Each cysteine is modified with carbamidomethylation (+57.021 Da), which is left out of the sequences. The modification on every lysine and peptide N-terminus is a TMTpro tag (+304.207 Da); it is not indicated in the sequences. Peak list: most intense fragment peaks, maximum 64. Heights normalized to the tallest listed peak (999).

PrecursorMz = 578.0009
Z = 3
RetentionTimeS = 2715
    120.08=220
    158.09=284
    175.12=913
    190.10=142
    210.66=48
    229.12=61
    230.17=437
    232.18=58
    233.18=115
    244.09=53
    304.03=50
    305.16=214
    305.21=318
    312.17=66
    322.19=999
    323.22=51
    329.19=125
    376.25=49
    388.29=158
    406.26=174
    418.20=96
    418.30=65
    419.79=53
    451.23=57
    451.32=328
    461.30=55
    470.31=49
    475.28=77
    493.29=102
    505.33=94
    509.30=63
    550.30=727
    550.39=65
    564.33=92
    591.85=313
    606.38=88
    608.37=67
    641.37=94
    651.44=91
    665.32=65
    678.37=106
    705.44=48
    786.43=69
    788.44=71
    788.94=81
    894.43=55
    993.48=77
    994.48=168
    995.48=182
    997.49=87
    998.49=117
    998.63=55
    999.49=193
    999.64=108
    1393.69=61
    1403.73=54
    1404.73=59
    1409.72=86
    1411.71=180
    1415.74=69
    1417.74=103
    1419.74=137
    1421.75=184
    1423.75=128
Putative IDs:
1. KTTQDVEFR, 99%
Chemical formula: C64[13C]14H128N16[15N]4O23
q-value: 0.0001
Measured neutral mass: 1730.981 Da
Peak labels:
* 120.08 = imm F
* 158.09 = y1-NH3
* 175.12 = y1
* 229.12 = int(VE)
* 244.09 = int(QD)
* 305.16 = y2-NH3
* 305.21 = intact tag
* 322.19 = y2
* 419.79 = b2(2+)
* 451.23 = y3
* 461.30 = b3-H2O(2+)
* 470.31 = b3(2+)
* 550.30 = y4
* 591.85 = b5(2+)
* 665.32 = y5
* 894.43 = y7
* 995.48 = y8

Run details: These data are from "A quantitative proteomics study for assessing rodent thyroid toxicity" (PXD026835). Sampled organism(s): Rattus norvegicus. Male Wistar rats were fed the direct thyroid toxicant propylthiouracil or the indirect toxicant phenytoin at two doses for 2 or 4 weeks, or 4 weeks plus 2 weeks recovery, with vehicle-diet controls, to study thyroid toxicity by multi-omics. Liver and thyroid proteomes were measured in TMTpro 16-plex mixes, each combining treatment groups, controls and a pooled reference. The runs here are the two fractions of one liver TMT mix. Sample details: strain: Wistar (RjHan:WI), male; material: liver; fraction: 2. For digestion, trypsin was used. For these measurements the instrument was Q Exactive HF and fragmentation was done by HCD.